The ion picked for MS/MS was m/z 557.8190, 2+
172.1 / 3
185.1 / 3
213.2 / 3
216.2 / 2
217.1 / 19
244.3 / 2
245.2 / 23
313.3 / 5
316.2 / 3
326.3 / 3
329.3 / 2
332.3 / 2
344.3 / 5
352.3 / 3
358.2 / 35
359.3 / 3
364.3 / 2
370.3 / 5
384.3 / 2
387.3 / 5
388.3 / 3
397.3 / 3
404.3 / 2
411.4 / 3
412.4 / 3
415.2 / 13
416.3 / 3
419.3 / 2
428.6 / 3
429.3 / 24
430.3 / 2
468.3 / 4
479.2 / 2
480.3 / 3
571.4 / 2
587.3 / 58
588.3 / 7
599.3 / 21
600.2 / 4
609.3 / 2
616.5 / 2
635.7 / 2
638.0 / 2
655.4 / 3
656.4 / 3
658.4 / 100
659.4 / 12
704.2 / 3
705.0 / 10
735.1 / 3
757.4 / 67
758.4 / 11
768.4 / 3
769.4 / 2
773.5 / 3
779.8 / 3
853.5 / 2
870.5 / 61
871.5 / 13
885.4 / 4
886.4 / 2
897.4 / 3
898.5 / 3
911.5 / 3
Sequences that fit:
1. MIIVAAPSGAGK - 99%
Mods: none
Chemical formula: C49H87N13O14S
Calculated mass: 1113.6216 Da
Precursor mass error: +1.6 ppm
Explained intensity: 76%
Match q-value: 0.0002
From protein: Guanylate kinase (gmk, P60549)
Protein positions: 5-16
Assignments: a2 at 217.1, b2 at 245.2, y4 at 332.3, b3 at 358.2, b3 M+1 at 359.3, y5 at 419.3, a4 at 429.3, a6 at 571.4, y7 at 587.3, y7 M+1 at 588.3, b6 at 599.3, b6 M+1 at 600.2, y8 at 658.4, y8 M+1 at 659.4, y9 at 757.4, y9 M+1 at 758.4, y10-NH3 at 853.5, y10 at 870.5, y10 M+1 at 871.5, b10 at 911.5

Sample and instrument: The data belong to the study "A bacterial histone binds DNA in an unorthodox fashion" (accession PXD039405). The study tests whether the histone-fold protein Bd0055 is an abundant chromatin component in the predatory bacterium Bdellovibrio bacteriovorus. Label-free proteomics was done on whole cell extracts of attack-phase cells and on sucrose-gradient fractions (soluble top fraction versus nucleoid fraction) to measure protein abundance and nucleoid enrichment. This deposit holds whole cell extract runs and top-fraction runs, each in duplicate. Sample details: organism: Bdellovibrio bacteriovorus; material: cells; extract: sucrose gradient top fraction (soluble cytosolic proteins); method: LTQ Orbitrap Velos, CID, 120 min stepped gradient. Digestion: trypsin. The method of fragmentation was CID. Fragment m/z values are accurate only to about 0.5.